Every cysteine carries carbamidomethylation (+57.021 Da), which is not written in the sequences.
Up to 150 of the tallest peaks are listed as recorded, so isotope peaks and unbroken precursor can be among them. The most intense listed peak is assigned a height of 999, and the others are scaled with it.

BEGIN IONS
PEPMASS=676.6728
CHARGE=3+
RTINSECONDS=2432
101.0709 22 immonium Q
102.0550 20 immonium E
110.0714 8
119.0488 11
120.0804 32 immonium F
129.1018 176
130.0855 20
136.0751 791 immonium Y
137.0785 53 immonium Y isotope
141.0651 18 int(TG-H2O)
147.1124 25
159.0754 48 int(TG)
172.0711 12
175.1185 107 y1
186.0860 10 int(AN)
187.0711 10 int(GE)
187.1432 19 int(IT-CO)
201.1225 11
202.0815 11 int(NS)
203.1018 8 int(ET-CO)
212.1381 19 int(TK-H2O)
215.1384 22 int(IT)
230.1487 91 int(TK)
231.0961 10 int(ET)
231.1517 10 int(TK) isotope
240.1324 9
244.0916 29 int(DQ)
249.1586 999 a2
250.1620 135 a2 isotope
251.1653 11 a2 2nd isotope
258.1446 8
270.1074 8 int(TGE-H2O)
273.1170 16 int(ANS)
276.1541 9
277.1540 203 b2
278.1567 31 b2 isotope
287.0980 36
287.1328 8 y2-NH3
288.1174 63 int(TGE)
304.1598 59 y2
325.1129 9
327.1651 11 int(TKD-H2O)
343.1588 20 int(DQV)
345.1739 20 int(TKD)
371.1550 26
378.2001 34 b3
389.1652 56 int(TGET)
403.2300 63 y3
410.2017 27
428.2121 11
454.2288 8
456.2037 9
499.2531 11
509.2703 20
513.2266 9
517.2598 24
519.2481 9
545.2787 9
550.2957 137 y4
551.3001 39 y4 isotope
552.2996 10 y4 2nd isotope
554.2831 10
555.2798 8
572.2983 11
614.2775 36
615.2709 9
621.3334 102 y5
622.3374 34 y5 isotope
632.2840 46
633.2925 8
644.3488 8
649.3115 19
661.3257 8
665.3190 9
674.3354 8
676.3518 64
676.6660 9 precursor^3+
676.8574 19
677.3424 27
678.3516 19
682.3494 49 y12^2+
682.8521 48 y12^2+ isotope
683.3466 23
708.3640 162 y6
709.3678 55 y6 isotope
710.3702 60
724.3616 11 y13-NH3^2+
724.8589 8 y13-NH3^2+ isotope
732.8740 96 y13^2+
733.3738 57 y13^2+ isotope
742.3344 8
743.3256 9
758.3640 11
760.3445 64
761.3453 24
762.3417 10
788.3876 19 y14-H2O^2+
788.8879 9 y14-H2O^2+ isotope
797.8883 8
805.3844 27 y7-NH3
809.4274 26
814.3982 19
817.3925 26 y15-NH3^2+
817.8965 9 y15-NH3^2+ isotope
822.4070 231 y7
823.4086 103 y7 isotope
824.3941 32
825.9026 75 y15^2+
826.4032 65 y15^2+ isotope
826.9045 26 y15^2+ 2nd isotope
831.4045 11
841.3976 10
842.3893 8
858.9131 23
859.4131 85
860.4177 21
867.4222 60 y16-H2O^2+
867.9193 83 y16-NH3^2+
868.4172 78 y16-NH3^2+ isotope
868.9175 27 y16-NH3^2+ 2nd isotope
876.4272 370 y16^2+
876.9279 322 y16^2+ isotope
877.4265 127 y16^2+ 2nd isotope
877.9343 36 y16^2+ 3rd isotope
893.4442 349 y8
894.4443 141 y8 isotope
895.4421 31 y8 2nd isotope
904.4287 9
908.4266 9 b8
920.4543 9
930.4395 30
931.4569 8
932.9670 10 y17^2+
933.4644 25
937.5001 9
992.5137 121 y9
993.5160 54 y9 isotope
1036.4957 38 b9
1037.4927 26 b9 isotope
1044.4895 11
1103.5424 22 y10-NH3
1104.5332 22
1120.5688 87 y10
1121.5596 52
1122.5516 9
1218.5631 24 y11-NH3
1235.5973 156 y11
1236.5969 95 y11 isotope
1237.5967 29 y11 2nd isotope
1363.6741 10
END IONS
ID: YITGETKDQVANSAFVER
Confidence: 99%
Alternative assignments: -
Error: +0.3 ppm
Explained intensity: 82%
Protein's organism: Homo sapiens
Stretches of unproven order: G4-E5

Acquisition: The origin of the sample is Homo sapiens. Sample details: material: ejaculated spermatozoa. Peptides were fragmented with HCD.